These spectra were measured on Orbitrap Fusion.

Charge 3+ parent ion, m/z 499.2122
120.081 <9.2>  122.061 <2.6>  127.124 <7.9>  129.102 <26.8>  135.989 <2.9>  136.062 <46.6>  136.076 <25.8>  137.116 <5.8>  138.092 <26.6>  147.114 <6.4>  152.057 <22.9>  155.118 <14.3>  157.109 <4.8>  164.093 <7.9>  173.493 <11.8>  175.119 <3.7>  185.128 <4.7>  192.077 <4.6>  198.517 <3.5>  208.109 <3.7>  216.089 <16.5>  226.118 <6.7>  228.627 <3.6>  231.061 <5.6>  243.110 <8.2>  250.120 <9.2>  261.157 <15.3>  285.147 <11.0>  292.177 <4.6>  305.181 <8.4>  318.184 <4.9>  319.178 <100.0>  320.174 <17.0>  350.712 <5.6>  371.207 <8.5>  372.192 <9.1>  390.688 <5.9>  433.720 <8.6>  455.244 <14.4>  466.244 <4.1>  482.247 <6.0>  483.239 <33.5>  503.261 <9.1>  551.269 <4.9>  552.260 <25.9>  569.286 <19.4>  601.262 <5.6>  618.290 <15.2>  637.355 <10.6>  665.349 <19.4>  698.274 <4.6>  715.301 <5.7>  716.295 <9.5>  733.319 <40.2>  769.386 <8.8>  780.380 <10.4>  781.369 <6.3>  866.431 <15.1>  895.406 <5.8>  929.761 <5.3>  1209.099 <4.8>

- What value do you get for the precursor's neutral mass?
  Take the m/z, subtract 1.00728, multiply what remains by 3, and you get 1494.615 Da.

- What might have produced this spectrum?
  RYYS[Phospho]IDDNQNK
Assignment confidence: 99%
Alternatives: none

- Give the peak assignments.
  129.10	y1-H2O
136.08	immonium Y
147.11	y1
261.16	y2
292.18	a2
320.17	b2
371.21	y3-H2O
372.19	y3-NH3
390.69	b6-H3PO4²⁺
455.24	a3
483.24	b3
503.26	y4
552.26	b4-H3PO4
601.26	y5-NH3
618.29	y5
665.35	b5-H3PO4
715.30	y6-H2O
716.30	y6-NH3
733.32	y6
780.38	b6-H3PO4
895.41	b7-H3PO4

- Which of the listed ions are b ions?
  b2 and b3.

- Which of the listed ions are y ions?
  y1, y2, y4, y5 and y6.

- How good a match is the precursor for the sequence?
  The m/z calculates to 499.2120, so the error is +0.5 ppm.